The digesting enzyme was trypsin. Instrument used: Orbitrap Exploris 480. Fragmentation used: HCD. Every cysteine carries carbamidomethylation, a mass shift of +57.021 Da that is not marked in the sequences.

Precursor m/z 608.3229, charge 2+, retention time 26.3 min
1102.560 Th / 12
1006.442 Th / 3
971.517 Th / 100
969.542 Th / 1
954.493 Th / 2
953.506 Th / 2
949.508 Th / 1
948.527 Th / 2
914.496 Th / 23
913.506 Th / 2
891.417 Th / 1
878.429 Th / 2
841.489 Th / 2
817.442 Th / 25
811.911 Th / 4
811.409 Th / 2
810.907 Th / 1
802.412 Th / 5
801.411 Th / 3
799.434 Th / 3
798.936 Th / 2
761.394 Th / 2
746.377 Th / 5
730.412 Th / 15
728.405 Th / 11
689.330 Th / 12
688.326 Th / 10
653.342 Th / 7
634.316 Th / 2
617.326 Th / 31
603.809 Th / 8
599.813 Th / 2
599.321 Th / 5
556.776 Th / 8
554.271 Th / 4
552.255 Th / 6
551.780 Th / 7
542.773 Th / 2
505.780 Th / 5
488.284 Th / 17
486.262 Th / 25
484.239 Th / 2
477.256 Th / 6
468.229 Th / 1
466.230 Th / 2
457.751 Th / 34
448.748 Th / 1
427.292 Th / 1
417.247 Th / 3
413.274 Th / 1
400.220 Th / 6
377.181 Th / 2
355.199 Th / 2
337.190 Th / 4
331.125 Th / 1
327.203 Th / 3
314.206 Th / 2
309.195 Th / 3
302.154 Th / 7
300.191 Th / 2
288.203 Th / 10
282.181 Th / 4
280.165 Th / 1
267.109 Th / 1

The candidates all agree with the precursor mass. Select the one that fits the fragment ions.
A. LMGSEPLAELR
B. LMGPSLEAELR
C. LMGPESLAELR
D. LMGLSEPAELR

B - LMGPSLEAELR. b and y ion matches: 10 for A, 14 for B, 11 for C and 11 for D.

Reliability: 99%
Interpreted peaks:
288.203	y2
302.154	b3
355.199	int GPSL
400.220	y3-NH3
417.247	y3
448.748	y8-H2O 2+
457.751	y8 2+
468.229	b5-H2O
477.256	y9-H2O 2+
486.262	y9 2+
488.284	y4
542.773	y10-H2O 2+
551.780	y10 2+
599.321	b6
599.813	p-NH3 2+
617.326	y5
730.412	y6
799.434	y7-H2O
817.442	y7
914.496	y8
953.506	y9-H2O
954.493	y9-NH3
971.517	y9
1102.560	y10
Another precursor seems to contribute: VSLLLPEGTER, charge 2, m/z 607.34; its peaks: b3 300.191, b4 413.274, y6 688.326, y7 801.411